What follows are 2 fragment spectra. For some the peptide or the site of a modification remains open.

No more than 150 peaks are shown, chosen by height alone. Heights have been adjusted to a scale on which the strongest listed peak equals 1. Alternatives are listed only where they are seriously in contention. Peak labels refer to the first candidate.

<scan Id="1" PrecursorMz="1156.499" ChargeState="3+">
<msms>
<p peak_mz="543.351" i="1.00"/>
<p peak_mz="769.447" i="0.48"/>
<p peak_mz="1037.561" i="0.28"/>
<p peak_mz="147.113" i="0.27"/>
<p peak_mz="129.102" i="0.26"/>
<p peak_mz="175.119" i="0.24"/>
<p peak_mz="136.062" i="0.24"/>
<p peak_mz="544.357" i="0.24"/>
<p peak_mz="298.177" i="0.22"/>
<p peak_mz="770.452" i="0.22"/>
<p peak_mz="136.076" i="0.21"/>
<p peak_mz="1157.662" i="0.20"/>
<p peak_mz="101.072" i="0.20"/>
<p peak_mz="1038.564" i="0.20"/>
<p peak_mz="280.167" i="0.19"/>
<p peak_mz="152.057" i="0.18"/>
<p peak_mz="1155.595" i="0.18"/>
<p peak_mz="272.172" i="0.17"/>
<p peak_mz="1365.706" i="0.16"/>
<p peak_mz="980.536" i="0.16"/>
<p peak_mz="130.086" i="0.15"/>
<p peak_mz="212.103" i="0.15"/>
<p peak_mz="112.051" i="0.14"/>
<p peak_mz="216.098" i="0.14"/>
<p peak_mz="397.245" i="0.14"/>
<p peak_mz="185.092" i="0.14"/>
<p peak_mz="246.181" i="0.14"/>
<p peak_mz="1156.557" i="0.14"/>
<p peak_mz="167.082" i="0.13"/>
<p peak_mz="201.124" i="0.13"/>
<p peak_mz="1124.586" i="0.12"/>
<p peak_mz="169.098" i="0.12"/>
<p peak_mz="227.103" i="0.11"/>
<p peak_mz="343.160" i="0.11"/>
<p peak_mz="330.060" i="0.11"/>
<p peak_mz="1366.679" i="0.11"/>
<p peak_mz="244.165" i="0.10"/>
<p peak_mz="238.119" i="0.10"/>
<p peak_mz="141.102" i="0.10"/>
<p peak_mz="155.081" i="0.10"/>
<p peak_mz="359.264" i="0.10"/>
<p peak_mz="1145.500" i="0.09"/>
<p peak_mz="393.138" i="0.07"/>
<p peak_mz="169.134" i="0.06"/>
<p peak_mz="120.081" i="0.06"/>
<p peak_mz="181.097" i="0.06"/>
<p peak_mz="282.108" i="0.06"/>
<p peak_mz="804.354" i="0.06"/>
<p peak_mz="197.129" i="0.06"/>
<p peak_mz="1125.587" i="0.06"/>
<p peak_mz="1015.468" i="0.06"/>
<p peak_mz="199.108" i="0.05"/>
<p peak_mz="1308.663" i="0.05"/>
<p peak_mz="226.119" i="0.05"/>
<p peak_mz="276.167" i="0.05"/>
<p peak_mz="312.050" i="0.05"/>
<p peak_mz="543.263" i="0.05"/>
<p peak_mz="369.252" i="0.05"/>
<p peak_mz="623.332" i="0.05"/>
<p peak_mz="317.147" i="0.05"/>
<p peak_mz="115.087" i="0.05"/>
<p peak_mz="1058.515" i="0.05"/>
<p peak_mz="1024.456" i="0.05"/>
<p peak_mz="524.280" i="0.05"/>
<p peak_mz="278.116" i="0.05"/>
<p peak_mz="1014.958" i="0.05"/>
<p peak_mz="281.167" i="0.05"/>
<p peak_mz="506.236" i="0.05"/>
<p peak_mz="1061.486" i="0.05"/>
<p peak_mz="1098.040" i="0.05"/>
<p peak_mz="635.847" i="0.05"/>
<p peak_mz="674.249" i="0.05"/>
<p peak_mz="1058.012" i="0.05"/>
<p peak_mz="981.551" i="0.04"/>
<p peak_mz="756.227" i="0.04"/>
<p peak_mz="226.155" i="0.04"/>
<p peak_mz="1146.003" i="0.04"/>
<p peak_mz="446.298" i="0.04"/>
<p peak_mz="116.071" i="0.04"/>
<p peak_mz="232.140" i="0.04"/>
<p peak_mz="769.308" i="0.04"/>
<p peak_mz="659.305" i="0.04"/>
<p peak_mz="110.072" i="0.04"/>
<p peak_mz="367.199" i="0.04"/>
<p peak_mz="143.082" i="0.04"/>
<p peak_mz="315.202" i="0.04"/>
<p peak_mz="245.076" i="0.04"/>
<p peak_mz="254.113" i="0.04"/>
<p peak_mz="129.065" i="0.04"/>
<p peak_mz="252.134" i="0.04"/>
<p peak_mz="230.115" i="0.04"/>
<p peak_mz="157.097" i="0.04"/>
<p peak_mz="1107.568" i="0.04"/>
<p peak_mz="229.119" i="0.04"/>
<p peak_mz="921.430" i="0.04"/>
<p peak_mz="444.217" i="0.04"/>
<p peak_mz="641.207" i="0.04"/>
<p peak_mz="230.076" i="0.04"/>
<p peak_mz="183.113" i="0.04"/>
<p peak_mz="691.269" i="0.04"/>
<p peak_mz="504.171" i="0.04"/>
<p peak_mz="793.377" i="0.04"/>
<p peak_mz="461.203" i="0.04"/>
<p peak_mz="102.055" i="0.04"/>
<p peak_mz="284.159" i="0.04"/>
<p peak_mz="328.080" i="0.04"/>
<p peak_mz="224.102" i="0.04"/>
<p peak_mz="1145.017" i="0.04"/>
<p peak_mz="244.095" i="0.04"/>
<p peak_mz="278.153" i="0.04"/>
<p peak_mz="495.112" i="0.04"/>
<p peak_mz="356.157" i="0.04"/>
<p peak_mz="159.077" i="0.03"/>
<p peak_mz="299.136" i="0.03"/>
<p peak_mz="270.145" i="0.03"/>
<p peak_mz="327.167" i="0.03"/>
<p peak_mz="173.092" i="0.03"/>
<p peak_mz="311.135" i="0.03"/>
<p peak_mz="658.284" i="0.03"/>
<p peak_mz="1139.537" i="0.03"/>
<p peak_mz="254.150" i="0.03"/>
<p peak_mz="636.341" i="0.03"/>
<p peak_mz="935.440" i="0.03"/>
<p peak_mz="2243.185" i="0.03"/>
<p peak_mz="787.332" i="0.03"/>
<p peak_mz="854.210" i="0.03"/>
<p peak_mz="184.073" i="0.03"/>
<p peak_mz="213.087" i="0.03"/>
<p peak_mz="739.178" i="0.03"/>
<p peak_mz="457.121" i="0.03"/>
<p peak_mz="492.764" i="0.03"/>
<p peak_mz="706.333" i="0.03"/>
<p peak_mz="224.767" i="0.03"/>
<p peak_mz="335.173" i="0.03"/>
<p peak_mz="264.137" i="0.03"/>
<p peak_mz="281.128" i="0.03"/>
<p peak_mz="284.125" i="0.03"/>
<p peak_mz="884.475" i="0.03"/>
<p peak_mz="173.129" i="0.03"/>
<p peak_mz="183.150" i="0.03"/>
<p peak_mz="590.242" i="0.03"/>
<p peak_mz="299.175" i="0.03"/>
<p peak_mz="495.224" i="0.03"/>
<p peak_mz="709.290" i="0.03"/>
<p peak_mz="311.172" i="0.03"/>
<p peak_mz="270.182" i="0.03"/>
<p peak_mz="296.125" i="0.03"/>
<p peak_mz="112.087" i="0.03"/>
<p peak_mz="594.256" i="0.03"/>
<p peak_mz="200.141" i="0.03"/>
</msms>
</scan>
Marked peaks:
* 101.07 = immonium Q
* 102.06 = immonium E
* 129.10 = y1-H2O+
* 130.09 = y1-NH3+
* 136.08 = immonium Y
* 147.11 = y1+
* 246.18 = y2+
* 270.18 = int(LVG)
* 280.17 = int(PSL-H2O)
* 298.18 = int(PSL)
* 299.14 = b3-H2O+
* 317.15 = b3+
* 343.16 = int(NDL)
* 356.16 = int(SGPN)
* 359.26 = y3+
* 393.14 = int(YND)
* 397.25 = int(PSLV)
* 446.30 = y4+
* 543.35 = y5+
* 544.36 = y5+ isotope
* 594.26 = b5+
* 691.27 = b6-H2O+
* 709.29 = b6+
* 769.45 = y7+
* 770.45 = y7+ isotope
* 804.35 = b7-H2O+
* 921.43 = b8+
* 980.54 = y9+
* 1037.56 = y10+
* 1038.56 = y10+ isotope
* 1061.49 = b10-H3PO4+
* 1107.57 = y11-NH3+
* 1124.59 = y11+
* 1125.59 = y11+ isotope
* 1145.02 = y23-H2O++
* 1145.50 = y23-NH3++
* 1146.00 = y23-NH3++ isotope
* 1308.66 = y13+
* 1365.71 = y14+
Shortlist:
1. TSQYNDLVGT[Phospho]PAPSDDEDDGPSSGPNPEPSLVK as its M+2 isotope (60%)
2. TSQYNDLVGTPAPS[Phospho]DDEDDGPSSGPNPEPSLVK as its M+2 isotope (25%)
Protein: Hormone-sensitive lipase (NCU06809, Q7RV33); Location: 374-406

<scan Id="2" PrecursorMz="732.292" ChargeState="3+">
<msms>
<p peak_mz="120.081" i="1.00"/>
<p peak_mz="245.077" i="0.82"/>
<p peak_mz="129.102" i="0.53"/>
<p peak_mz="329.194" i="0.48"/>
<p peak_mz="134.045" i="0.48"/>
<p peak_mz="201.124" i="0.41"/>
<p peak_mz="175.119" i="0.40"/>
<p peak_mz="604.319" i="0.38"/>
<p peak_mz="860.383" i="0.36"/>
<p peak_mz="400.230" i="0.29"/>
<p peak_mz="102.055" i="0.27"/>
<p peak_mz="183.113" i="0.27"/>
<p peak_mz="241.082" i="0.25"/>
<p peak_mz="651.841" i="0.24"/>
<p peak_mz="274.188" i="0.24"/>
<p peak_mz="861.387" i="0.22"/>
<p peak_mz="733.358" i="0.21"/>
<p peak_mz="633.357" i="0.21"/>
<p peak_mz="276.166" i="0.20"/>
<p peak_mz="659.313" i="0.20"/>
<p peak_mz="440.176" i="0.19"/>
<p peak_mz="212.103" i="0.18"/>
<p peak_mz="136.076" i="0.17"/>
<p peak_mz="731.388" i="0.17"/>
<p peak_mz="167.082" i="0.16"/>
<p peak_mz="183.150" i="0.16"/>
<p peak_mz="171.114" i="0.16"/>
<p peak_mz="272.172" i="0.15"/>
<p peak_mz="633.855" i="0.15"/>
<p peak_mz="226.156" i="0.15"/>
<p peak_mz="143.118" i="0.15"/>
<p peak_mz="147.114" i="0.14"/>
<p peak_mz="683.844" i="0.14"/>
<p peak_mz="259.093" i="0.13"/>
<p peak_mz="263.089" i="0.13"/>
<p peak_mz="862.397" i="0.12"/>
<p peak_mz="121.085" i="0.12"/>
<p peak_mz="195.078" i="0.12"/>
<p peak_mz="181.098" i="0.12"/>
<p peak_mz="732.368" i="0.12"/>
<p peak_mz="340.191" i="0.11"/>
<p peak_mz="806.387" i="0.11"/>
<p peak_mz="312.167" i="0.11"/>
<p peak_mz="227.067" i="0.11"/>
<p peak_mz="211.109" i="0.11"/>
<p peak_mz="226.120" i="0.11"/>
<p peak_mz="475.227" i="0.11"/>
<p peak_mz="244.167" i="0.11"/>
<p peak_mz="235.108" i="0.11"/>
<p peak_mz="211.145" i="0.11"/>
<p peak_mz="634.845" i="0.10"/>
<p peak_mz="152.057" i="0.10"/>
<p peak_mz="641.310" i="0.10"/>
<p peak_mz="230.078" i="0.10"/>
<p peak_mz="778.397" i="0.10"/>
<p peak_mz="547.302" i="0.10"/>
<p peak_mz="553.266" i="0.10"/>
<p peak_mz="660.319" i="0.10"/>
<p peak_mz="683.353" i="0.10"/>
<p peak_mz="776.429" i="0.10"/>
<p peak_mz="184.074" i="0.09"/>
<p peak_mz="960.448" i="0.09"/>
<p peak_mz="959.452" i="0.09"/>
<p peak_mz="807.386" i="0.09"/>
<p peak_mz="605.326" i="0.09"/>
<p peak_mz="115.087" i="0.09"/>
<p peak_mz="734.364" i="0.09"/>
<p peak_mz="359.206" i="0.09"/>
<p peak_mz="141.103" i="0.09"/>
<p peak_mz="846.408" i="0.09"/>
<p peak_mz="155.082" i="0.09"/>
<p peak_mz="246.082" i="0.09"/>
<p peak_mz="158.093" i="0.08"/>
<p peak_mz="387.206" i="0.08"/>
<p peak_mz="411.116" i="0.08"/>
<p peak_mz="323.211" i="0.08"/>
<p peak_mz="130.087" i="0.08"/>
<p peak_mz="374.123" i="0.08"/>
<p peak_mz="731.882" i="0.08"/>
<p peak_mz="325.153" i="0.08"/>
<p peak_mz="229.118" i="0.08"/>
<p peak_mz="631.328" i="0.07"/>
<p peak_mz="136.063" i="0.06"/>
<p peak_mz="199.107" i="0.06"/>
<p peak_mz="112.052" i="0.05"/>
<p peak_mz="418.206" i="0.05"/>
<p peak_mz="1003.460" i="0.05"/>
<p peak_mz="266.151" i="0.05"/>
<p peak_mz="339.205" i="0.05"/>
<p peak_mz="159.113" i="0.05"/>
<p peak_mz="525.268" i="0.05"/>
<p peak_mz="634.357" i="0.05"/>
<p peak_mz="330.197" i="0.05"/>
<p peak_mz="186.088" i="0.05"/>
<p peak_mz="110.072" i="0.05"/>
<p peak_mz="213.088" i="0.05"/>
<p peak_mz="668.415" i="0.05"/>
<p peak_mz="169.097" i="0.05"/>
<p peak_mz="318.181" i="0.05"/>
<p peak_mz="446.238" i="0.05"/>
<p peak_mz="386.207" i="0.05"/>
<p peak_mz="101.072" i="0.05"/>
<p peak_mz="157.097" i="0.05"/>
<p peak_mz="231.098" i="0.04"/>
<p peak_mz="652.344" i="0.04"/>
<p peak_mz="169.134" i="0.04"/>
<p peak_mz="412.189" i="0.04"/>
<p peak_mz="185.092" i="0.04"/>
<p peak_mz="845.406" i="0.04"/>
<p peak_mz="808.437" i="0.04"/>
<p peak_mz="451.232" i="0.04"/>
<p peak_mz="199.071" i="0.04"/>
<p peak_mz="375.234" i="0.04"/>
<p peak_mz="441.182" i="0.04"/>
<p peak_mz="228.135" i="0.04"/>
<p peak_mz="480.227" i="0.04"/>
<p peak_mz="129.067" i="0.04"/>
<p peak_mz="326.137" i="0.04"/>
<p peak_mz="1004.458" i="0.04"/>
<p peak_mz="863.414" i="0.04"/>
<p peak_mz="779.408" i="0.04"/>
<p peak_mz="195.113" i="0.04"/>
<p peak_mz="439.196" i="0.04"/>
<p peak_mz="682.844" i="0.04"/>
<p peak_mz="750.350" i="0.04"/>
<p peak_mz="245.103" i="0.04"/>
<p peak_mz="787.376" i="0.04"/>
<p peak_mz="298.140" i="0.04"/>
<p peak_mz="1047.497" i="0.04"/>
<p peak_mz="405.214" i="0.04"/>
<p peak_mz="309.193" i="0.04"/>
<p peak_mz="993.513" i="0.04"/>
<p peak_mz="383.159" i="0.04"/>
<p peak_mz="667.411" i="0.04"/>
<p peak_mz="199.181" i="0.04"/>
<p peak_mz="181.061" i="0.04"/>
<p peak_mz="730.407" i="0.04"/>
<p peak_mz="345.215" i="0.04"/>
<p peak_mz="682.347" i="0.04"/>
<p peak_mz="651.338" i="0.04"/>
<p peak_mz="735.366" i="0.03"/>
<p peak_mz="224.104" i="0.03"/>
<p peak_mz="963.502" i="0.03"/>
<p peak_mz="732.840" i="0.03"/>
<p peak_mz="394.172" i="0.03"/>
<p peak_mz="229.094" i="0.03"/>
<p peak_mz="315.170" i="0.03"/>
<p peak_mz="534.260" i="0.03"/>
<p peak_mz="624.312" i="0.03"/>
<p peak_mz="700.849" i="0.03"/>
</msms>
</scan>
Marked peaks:
* 102.06 = immonium E
* 120.08 = immonium F
* 121.09 = immonium F isotope
* 158.09 = y1-NH3+
* 175.12 = y1+
* 226.12 = int(APG)
* 312.17 = y3-NH3+
* 329.19 = y3+
* 330.20 = y3+ isotope
* 374.12 = int(DEE)
* 400.23 = y4+
* 418.21 = b4+
* 475.23 = b5+
* 547.30 = y5+
* 604.32 = y6+
* 605.33 = y6+ isotope
* 641.31 = b7-H2O+
* 659.31 = b7+
* 660.32 = b7+ isotope
* 806.39 = b8+
* 807.39 = b8+ isotope
Shortlist:
1. RSSSGPSFES[Phospho]DDEEGFAPGR as its M+1 isotope (90%)
PTMs: phosphorylation on S10; Protein: Lysophospholipase nte1 (nte1, Q7S8J1); Location: 228-247; Residues the ladder does not order: R1-S4, P6-S7, E9-E14, P18-G19

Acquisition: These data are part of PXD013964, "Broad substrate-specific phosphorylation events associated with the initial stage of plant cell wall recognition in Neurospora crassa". Species of origin: Neurospora crassa. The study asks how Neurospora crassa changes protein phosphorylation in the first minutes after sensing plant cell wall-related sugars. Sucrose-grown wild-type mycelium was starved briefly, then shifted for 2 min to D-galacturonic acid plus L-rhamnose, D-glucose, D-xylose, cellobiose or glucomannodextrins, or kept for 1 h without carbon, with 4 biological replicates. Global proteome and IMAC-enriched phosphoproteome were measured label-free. Recorded for this sample: strain: FGSC 2489; genotype: wild type; medium: Vogel's salts, pre-grown on 2% sucrose; treatment: D-galacturonic acid + L-rhamnose; dose: 1 mM each; time: 2 minute; extract: IMAC phosphopeptide enrichment. Proteolysis: trypsin. MS instrument: Q Exactive.